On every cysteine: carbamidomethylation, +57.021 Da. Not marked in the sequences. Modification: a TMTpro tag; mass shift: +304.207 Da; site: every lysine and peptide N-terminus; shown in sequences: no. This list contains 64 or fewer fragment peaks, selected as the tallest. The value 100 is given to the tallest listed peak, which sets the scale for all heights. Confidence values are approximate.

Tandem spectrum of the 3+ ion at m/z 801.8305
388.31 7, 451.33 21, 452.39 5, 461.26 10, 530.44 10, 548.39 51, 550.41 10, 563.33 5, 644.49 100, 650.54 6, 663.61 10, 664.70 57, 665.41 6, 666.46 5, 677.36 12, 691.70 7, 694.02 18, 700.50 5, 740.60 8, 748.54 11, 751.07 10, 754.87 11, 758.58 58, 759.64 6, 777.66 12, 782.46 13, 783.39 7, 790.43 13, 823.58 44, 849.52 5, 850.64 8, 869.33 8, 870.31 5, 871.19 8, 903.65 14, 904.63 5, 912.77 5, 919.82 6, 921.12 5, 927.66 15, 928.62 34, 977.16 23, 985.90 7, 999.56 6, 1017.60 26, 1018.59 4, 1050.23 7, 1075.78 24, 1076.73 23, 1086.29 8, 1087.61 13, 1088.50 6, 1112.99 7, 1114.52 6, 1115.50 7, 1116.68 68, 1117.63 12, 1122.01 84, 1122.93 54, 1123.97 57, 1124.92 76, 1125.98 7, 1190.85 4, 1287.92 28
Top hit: EENLLNVPKPLPK - 99%
Chemical formula: C92[13C]21H190N20[15N]6O29
Mass error: -0.9 ppm
Explained intensity: 47%
Cleavages seen: 11 of 12
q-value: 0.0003
Protein: CREB-regulated transcription coactivator 3 (CRTC3, Q6UUV7)
Position in protein: 214-226
Species: Homo sapiens
Annotated peaks:
mz,ion
451.33,y1
548.39,y2
758.58,y4
1190.85,y5
1287.92,y6
644.49,y6++
694.02,y7++
751.07,y8++
921.12,y11++
985.90,y12++
563.33,b2
677.36,b3
790.43,b4
903.65,b5
1017.60,b6
1116.68,b7
823.58,b9++
928.62,b11++
530.44,y2-H2O
740.60,y4-H2O
999.56,b6-H2O
452.39,y1 isotope
759.64,y4 isotope
904.63,b5 isotope
1018.59,b6 isotope
1117.63,b7 isotope

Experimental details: The origin of the sample is Homo sapiens. Conditions of this sample: strain: HEK293T; material: cell lysate, soluble fraction after heating; treatment: thermal gradient 42-62 °C (PISA); fraction: 2. Enzyme: trypsin. Instrument and fragmentation method: Orbitrap Eclipse, CID. MS2 resolution: low (0.5 m/z tolerance).